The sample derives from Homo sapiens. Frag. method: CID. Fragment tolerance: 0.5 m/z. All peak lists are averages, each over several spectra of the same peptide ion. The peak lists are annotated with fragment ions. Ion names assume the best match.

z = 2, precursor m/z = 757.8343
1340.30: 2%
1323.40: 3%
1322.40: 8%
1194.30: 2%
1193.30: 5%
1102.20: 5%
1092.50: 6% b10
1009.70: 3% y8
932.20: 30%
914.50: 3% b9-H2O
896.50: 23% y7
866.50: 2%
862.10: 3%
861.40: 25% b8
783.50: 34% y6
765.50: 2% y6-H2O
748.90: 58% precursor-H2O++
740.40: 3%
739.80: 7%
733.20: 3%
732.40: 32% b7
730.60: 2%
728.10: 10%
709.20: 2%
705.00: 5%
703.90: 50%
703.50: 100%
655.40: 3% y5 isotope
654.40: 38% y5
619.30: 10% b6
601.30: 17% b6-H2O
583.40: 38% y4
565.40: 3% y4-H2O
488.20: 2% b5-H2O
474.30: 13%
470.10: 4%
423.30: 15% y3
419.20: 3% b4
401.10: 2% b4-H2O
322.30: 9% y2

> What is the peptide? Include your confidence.
1. C[Pyro-carbamidomethyl]STSSLLEAC[Carbamidomethyl]TFR (confidence 99%)